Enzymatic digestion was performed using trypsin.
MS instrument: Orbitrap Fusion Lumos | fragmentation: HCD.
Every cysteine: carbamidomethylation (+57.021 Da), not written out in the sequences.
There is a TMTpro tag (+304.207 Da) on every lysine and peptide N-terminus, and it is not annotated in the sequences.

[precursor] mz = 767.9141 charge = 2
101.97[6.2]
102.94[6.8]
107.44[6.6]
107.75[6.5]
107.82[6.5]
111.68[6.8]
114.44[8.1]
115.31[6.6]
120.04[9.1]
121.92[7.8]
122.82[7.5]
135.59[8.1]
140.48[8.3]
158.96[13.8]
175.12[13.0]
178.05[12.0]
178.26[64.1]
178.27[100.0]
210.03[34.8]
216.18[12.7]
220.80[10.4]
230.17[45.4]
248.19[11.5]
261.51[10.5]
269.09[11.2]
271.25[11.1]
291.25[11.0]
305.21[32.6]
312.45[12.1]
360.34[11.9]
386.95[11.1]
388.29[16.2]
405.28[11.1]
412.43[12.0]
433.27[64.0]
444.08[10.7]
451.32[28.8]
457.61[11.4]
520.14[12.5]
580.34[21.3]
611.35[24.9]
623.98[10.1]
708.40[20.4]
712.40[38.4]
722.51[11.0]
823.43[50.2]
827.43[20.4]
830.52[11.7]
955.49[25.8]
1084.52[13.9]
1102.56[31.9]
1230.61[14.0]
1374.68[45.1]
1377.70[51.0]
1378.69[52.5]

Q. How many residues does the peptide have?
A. The peptide has 7 residues.

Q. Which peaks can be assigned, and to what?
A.
* 451.32 = y1 +K
* 611.35 = y2 +C
* 712.40 = y3 +T
* 827.43 = y4 +D
* 955.49 = y5 +Q
* 1102.56 = y6 +F
* 433.27 = b1 +Q
* 580.34 = b2 +F
* 708.40 = b3 +Q
* 823.43 = b4 +D
* 405.28 = a1
* 305.21 = tag ion

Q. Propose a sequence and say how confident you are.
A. QFQDTCK
Certainty: high, 99%

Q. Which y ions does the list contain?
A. y1, y2, y3, y4, y5 and y6.